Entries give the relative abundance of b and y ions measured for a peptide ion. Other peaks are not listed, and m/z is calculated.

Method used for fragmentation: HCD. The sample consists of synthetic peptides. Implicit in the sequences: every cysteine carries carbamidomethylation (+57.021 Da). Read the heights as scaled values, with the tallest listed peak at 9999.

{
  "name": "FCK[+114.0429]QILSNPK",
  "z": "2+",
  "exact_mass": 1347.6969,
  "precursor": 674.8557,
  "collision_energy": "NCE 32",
  "mass_to_charge": [147.113, 244.166, 308.106, 358.208, 445.241, 521.306, 550.244, 558.325, 601.322, 671.409, 799.467, 1041.605],
  "intensity": [3798, 9999, 3501, 1300, 5297, 2400, 2300, 7499, 3300, 5800, 8100, 7900],
  "label": ["y1", "y2", "b2", "y3", "y4", "y8++", "b3", "y5", "y9++", "y6", "y7", "y8"]
}

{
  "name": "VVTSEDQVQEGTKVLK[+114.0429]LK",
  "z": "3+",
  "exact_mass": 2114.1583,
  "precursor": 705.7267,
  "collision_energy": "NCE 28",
  "mass_to_charge": [147.113, 199.144, 260.197, 300.192, 500.829, 502.335, 565.351, 615.419, 629.380, 678.914, 714.487, 742.943, 800.457, 864.978, 908.494, 959.018, 1000.651, 1008.552, 1129.694, 1257.753, 1356.821],
  "intensity": [300, 1800, 300, 400, 100, 300, 200, 300, 300, 600, 200, 800, 1700, 1500, 2700, 9999, 600, 700, 400, 600, 200],
  "label": ["y1", "b2", "y2", "b3", "y8++", "y3", "y9++", "y4", "y10++", "y11++", "y5", "y12++", "y13++", "y14++", "y15++", "y16++", "y8", "y17++", "y9", "y10", "y11"]
}

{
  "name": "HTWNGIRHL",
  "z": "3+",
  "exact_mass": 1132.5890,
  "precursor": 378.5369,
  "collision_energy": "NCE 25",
  "mass_to_charge": [132.102, 213.100, 239.114, 269.161, 269.677, 270.122, 298.187, 298.632, 355.209, 425.262, 433.225, 448.248, 498.772, 501.754, 538.346, 595.367, 596.258, 709.410, 865.443, 895.490],
  "intensity": [4299, 300, 4099, 1500, 400, 1600, 1899, 600, 600, 6801, 4499, 1899, 4799, 9999, 2700, 6498, 3000, 5600, 2099, 200],
  "label": ["y1", "b3++", "b2", "y2", "y4++", "b4++", "y5++", "b5++", "y6++", "y3", "b7++", "y7++", "y8++", "b8++", "y4", "y5", "b5", "y6", "b7", "y7"]
}

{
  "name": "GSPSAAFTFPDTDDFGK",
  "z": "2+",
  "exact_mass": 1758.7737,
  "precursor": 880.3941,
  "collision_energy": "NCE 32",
  "mass_to_charge": [145.061, 147.113, 204.134, 242.114, 329.146, 351.203, 400.183, 447.696, 466.230, 471.220, 581.257, 618.288, 682.304, 719.336, 797.331, 808.367, 894.384, 1041.452, 1142.500, 1289.568, 1360.606, 1431.643, 1518.675],
  "intensity": [200, 300, 1100, 400, 400, 1700, 700, 100, 1500, 1000, 900, 400, 2600, 200, 600, 200, 9999, 3501, 3200, 2500, 1500, 500, 300],
  "label": ["b2", "y1", "y2", "b3", "b4", "y3", "b5", "y8++", "y4", "b6", "y5", "b7", "y6", "b8", "y7", "y15++", "y8", "y9", "y10", "y11", "y12", "y13", "y14"]
}

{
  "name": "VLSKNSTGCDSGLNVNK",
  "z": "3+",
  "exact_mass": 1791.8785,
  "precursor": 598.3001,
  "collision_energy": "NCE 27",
  "mass_to_charge": [147.113, 213.160, 261.156, 300.192, 360.224, 366.206, 474.267, 503.735, 531.748, 532.245, 575.264, 587.351, 629.362, 644.373, 717.338, 730.409, 731.405, 747.354, 766.872, 787.431, 790.870, 846.432, 847.412, 947.461, 1006.462, 1062.488, 1063.484, 1365.606],
  "intensity": [200, 2099, 900, 100, 400, 100, 700, 400, 400, 300, 300, 400, 100, 1600, 200, 300, 1800, 400, 200, 300, 9999, 1700, 3000, 200, 300, 100, 600, 200],
  "label": ["y1", "b2", "y2", "b3", "y3", "y7++", "y4", "y9++", "b10++", "y10++", "b11++", "y5", "b6", "y6", "b14++", "b7", "y7", "y14++", "b15++", "b8", "y15++", "y8", "y16++", "b9", "y9", "b10", "y10", "y13"]
}

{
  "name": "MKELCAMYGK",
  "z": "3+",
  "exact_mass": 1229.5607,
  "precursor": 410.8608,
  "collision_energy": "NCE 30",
  "mass_to_charge": [147.113, 204.134, 249.623, 260.143, 285.141, 367.198, 389.185, 498.238, 502.269, 550.267, 569.275, 662.300, 729.306, 733.337, 842.390, 971.432],
  "intensity": [4299, 8300, 300, 1100, 300, 9999, 1999, 5297, 700, 3000, 5097, 400, 1400, 1300, 1300, 900],
  "label": ["y1", "y2", "y4++", "b2", "y5++", "y3", "b3", "y4", "b4", "y9++", "y5", "b5", "y6", "b6", "y7", "y8"]
}

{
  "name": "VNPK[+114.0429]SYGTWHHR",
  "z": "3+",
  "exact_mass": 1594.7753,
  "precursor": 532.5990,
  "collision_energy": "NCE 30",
  "mass_to_charge": [175.119, 214.119, 225.122, 312.178, 318.162, 397.196, 449.237, 478.728, 522.244, 635.316, 643.313, 691.839, 793.385, 803.405, 956.449, 1043.481],
  "intensity": [700, 1500, 300, 700, 200, 100, 900, 100, 700, 700, 900, 9999, 400, 300, 400, 1000],
  "label": ["y1", "b2", "y3++", "y2", "y4++", "y6++", "y3", "y7++", "y8++", "y4", "y9++", "y10++", "y6", "b6", "y7", "y8"]
}

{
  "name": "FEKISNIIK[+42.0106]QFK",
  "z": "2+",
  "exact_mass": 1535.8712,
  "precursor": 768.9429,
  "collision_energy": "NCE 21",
  "mass_to_charge": [147.113, 277.118, 294.181, 405.213, 422.240, 518.297, 592.345, 605.329, 622.356, 630.887, 695.409, 695.890, 705.429, 719.372, 818.513, 832.456, 932.556, 945.540, 1019.588, 1115.646, 1132.672, 1243.704, 1260.767, 1390.773],
  "intensity": [1000, 1200, 1200, 2600, 1800, 5800, 2600, 1200, 300, 9999, 1000, 1200, 3401, 300, 1200, 2099, 2099, 1600, 9901, 1800, 5000, 1300, 900, 1200],
  "label": ["y1", "b2", "y2", "b3", "y3", "b4", "y4", "b5", "b10++", "y10++", "y11++", "b11++", "y5", "b6", "y6", "b7", "y7", "b8", "y8", "b9", "y9", "b10", "y10", "b11"]
}

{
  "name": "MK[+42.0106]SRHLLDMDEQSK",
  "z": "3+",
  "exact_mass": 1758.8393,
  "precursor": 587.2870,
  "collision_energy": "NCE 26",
  "mass_to_charge": [147.113, 234.145, 302.153, 341.676, 398.218, 454.760, 491.246, 512.274, 577.794, 606.273, 635.308, 682.345, 686.338, 699.829, 729.854, 737.313, 763.858, 795.429, 807.374, 814.907, 852.340, 965.424, 1078.509],
  "intensity": [2400, 1300, 1300, 3401, 9701, 6498, 1700, 6498, 1500, 1600, 4499, 5000, 600, 2600, 9999, 3401, 3200, 1899, 2300, 6401, 9901, 5200, 500],
  "label": ["y1", "y2", "b2", "b5++", "b6++", "b7++", "y4", "b8++", "b9++", "y5", "b10++", "b5", "y11++", "b11++", "y12++", "y6", "b12++", "b6", "b13++", "y13++", "y7", "y8", "y9"]
}

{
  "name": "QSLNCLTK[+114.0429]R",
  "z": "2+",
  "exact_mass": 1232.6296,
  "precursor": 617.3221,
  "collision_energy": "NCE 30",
  "mass_to_charge": [175.119, 216.098, 329.182, 417.257, 453.235, 509.777, 518.305, 631.389, 791.419, 905.462, 1018.546, 1105.578],
  "intensity": [7402, 2600, 1500, 1500, 2199, 1200, 8700, 6899, 8398, 9999, 5200, 1400],
  "label": ["y1", "b2", "b3", "y2", "y6++", "y7++", "y3", "y4", "y5", "y6", "y7", "y8"]
}

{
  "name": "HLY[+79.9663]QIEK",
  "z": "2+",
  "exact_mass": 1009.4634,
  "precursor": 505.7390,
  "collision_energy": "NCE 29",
  "mass_to_charge": [147.113, 251.150, 276.155, 311.623, 389.239, 494.180, 622.238, 735.323, 760.328, 864.365, 873.412],
  "intensity": [6298, 9999, 3100, 1100, 1000, 1899, 7997, 6699, 7997, 6401, 7499],
  "label": ["y1", "b2", "y2", "b4++", "y3", "b3", "b4", "b5", "y5", "b6", "y6"]
}

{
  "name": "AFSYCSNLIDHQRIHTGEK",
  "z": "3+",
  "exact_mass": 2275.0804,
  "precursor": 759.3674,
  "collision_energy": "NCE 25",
  "mass_to_charge": [219.113, 306.145, 434.225, 553.297, 610.810, 667.352, 780.916, 824.432, 904.447, 985.979, 1029.495, 1103.029, 1105.586],
  "intensity": [1948, 1559, 260, 649, 390, 390, 779, 3247, 5322, 3247, 9999, 390, 519],
  "label": ["b2", "b3", "y4", "y9++", "y10++", "y11++", "y13++", "y14++", "y15++", "y16++", "y17++", "y18++", "y9"]
}